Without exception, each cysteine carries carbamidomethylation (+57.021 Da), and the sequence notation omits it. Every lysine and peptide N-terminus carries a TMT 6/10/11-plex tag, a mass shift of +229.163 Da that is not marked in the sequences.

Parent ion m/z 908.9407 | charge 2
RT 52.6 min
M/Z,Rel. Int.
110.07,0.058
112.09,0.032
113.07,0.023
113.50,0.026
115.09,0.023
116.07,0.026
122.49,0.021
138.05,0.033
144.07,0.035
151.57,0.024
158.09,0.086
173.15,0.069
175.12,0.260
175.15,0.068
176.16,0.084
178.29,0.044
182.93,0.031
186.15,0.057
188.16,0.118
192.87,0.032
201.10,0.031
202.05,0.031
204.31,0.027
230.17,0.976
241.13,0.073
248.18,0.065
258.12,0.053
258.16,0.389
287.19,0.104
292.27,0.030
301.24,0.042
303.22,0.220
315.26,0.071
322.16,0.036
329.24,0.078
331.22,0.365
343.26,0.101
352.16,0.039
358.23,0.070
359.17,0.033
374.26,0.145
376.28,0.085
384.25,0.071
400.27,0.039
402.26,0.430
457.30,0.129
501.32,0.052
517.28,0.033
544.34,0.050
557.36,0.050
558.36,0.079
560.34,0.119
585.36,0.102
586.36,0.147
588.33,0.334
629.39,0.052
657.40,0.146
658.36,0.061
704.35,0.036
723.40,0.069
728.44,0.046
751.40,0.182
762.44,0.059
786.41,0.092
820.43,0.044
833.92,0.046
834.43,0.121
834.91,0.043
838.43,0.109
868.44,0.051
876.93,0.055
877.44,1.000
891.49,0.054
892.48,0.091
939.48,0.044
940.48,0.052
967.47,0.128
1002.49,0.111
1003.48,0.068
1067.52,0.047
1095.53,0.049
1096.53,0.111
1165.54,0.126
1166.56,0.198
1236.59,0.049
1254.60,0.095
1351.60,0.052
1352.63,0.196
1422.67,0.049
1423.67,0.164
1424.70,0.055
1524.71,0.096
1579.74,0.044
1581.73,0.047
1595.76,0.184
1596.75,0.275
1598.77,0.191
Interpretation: TAWYSEQASLEM[+15.9949]R (almost certain, 99%)
Modified residues: oxidation on M12; Share of listed intensity explained: 43%; Neutral mass: 1815.867 Da; Cleavage: one end was not made by the enzyme; Residues the ladder does not order: S9-E11
Annotated peaks: 175.12 = y1; 322.16 = y2; 331.22 = b1; 402.26 = b2; 588.33 = b3; 751.40 = b4; 838.43 = b5; 967.47 = b6; 1095.53 = b7; 1166.56 = b8; 158.09 = y1-NH3; 258.16 = y2-CH4SO; 786.41 = y7-CH4SO; 1165.54 = y10-CH4SO; 1422.67 = y12-CH4SO; 384.25 = b2-H2O; 303.22 = a1; 374.26 = a2; 560.34 = a3; 723.40 = a4; 939.48 = a6; 876.93 = parent-CH4SO++; 112.09 = immonium R-NH3; 230.17 = tag ion; 940.48 = a6 iso1

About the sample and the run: The study's record names Homo sapiens and Mus musculus. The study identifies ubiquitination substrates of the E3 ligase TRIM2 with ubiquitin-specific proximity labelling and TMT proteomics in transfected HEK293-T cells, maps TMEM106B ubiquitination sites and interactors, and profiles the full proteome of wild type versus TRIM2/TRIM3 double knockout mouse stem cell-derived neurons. Protease: trypsin. Fragmentation | HCD.